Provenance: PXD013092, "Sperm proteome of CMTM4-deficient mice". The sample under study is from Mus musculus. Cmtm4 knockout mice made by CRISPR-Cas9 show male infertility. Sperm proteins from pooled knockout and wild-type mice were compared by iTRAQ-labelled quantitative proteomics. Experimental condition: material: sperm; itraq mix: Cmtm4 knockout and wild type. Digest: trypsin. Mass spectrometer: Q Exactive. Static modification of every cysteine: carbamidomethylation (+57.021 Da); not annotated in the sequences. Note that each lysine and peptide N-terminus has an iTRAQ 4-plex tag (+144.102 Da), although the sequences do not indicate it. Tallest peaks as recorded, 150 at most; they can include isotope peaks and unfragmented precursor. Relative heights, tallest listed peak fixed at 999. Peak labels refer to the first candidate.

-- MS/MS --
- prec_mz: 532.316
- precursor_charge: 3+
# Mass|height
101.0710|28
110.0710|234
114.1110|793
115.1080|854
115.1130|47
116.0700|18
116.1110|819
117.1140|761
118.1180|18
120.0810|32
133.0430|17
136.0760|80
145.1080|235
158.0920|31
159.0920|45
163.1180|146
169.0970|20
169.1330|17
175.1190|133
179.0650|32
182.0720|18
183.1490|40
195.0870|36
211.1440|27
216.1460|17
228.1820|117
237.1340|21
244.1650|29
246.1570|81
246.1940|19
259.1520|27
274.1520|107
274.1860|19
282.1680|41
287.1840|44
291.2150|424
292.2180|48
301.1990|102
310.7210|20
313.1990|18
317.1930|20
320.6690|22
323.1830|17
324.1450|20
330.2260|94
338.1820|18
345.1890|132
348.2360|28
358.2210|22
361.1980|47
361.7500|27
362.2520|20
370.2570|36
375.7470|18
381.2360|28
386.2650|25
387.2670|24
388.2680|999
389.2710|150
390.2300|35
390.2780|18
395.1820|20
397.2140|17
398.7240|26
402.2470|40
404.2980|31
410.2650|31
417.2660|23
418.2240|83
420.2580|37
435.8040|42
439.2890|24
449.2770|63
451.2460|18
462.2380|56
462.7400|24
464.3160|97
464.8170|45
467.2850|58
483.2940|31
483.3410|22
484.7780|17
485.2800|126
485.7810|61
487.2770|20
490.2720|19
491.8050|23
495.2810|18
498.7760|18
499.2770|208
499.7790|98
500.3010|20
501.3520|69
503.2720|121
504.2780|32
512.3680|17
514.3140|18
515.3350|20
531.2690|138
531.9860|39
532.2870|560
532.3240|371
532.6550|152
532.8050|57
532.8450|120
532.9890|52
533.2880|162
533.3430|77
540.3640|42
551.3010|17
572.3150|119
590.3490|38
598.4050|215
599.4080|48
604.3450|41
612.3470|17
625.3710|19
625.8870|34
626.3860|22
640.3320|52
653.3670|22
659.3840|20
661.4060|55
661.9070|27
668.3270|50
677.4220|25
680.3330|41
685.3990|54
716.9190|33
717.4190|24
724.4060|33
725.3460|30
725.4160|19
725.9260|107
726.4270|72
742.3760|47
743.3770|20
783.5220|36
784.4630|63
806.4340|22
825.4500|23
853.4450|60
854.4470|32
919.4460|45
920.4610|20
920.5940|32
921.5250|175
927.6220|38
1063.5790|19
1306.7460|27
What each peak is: 291.2150 -> y1 +K | 388.2680 -> y2 +P | 501.3520 -> y3 +L | 598.4050 -> y4 +P | 435.8040 -> y5^2 +K | 927.6220 -> y6 +G | 464.3160 -> y6^2 | 625.8870 -> y8^2 +WH | 661.4060 -> y9^2 +A | 274.1520 -> b1 +E | 345.1890 -> b2 +A | 668.3270 -> b4 +WH | 725.3460 -> b5 +G | 499.2770 -> b6^2 +K | 604.3450 -> b8^2 +PL | 274.1860 -> y1-NH3 | 370.2570 -> y2-H2O | 483.3410 -> y3-H2O | 490.2720 -> b6-H2O^2 | 246.1570 -> a1 | 317.1930 -> a2 | 503.2720 -> a3 | 640.3320 -> a4 | 183.1490 -> int(PL-CO) | 195.0870 -> int(HG) | 211.1440 -> int(PL) | 324.1450 -> int(WH) | 330.2260 -> int(GK) | 395.1820 -> int(AWH) | 467.2850 -> int(HGK) | 540.3640 -> int(GKPL) | 653.3670 -> int(WHGK) | 110.0710 -> imm. H | 159.0920 -> imm. W | 145.1080 -> cleaved tag | 114.1110 -> reporter ion | 115.1080 -> reporter ion | 115.1130 -> reporter ion | 116.1110 -> reporter ion | 117.1140 -> reporter ion | 118.1180 -> reporter ion+i | 292.2180 -> y1+i | 389.2710 -> y2+i | 390.2780 -> y2+2i | 464.8170 -> y6^2+i | 499.7790 -> b6^2+i | 504.2780 -> a3+i | 599.4080 -> y4+i | 626.3860 -> y8^2+i | 661.9070 -> y9^2+i
Likeliest peptide: EAWHGKPLPK - very strong, 99%
Modifications: only the fixed ones
Calculated mass: 1593.9357 Da
Intensity explained: 59%
Cleavages seen: 8 of 9
Protein match: Transketolase (Tkt, P40142)
Observed mass: 1593.926 Da
Order not shown by the fragments: W3-H4